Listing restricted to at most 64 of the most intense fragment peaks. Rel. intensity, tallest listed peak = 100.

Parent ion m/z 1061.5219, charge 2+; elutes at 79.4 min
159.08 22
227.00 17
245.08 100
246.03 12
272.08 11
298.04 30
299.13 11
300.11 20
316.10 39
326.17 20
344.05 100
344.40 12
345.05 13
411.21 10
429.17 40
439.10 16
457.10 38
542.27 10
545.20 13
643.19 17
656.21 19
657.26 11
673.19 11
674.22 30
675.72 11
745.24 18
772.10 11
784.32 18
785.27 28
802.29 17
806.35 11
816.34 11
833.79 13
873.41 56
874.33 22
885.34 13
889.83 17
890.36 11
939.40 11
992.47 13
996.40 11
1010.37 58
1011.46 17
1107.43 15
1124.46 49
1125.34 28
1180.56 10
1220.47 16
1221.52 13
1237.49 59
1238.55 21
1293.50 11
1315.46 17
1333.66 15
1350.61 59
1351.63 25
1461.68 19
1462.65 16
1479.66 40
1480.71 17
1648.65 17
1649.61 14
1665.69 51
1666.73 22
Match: EDVIWELLNHAQEH[Carbamidomethyl]FGK (likely, 70%)
Fragment ions:
159.08 22 immonium W
227.00 17 b2-18
245.08 100 b2
246.03 12 ?
272.08 11 ?
298.04 30 ?
299.13 11 ?
300.11 20 ?
316.10 39 a3
326.17 20 b3-18
344.05 100 b3
344.40 12 ?
345.05 13 ?
411.21 10 ?
429.17 40 a4
439.10 16 b4-18
457.10 38 b4
542.27 10 ?
545.20 13 y4
643.19 17 b5
656.21 19 y5-18
657.26 11 y5-18+i
673.19 11 ?
674.22 30 y5
675.72 11 y11^2
745.24 18 ?
772.10 11 ?
784.32 18 y6-18
785.27 28 y6-17
802.29 17 y6
806.35 11 ?
816.34 11 ?
833.79 13 y13^2
873.41 56 y7
874.33 22 y7+i
885.34 13 b7
889.83 17 y14^2
890.36 11 ?
939.40 11 y15^2
992.47 13 y8-18
996.40 11 ?
1010.37 58 y8
1011.46 17 y8+i
1107.43 15 y9-17
1124.46 49 y9
1125.34 28 y9+i
1180.56 10 ?
1220.47 16 y10-17
1221.52 13 y10-17+i
1237.49 59 y10
1238.55 21 y10+i
1293.50 11 ?
1315.46 17 ?
1333.66 15 y11-17
1350.61 59 y11
1351.63 25 y11+i
1461.68 19 y12-18
1462.65 16 ?
1479.66 40 y12
1480.71 17 y12+i
1648.65 17 ?
1649.61 14 ?
1665.69 51 y13
1666.73 22 y13+i

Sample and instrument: Cleaved with trypsin. Method used for fragmentation: HCD. Fragment m/z values are accurate only to about 0.5.